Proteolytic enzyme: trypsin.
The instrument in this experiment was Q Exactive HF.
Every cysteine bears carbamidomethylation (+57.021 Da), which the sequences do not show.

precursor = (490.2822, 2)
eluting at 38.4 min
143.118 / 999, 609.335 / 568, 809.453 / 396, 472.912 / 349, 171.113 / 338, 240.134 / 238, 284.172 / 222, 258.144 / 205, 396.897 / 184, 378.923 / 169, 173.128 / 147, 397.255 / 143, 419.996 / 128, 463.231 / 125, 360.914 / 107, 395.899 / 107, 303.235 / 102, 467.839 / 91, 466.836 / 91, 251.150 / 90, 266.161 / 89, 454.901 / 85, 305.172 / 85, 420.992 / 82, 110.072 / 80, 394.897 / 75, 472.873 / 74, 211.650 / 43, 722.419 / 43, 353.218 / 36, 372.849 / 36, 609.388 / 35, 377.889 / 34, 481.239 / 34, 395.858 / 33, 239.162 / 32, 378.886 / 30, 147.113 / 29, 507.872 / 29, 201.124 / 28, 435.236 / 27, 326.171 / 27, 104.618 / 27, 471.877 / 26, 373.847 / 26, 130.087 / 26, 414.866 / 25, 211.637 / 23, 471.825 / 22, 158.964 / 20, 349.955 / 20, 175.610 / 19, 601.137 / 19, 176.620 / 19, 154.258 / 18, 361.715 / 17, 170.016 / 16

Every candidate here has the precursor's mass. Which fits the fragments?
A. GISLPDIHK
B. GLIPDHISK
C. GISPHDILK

The answer is A. Number of matched b and y ions: 10 for A, 3 for B and 6 for C.

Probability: 99%
Peak identities:
* 147.113 = y1
* 284.172 = y2
* 397.255 = y3
* 609.335 = y5
* 305.172 = y5^2+
* 722.419 = y6
* 361.715 = y6^2+
* 809.453 = y7
* 171.113 = b2
* 258.144 = b3
* 130.087 = y1-17
* 266.161 = y2-18
* 240.134 = b3-18
* 353.218 = b4-18
* 143.118 = a2
* 173.128 = int(IS-28)
* 201.124 = int(IS)
* 251.150 = int(IH)
* 326.171 = int(LPD)
* 463.231 = int(PDIH)
* 110.072 = immonium H